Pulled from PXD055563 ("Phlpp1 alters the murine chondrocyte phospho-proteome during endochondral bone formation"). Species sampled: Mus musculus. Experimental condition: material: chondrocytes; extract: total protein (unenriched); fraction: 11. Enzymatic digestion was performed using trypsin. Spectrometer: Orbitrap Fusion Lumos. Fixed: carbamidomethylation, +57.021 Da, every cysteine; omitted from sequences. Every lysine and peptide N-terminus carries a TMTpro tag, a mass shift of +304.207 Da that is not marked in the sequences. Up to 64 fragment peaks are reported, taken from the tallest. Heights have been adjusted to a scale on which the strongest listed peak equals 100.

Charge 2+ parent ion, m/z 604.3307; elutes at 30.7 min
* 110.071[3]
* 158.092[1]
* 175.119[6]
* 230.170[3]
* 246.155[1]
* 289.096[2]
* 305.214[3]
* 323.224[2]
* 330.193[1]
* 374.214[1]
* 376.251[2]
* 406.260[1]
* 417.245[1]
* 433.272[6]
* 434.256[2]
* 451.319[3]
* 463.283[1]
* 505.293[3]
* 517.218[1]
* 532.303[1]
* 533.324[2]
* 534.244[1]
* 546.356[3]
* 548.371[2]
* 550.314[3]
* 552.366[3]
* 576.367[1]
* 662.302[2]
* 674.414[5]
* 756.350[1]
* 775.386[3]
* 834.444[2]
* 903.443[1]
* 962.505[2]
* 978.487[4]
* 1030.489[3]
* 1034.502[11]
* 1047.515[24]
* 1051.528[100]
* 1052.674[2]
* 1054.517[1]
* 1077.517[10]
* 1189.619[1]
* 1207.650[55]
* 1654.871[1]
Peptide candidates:
  QLQCQAR: 90%
Modified residues: only the fixed ones; Formula: C43[13C]7H87N15[15N]2O15S; Mass error: +0.4 ppm; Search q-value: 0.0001; Protein's organism: Mus musculus; Order not fixed by the main ion series: none
What each peak is:
175.12 → y1
246.16 → y2
374.21 → y3
534.24 → y4
662.30 → y5
775.39 → y6
433.27 → b1
546.36 → b2
674.41 → b3
834.44 → b4
962.51 → b5
158.09 → y1-NH3
517.22 → y4-NH3
1207.65 → precursor
305.21 → whole tag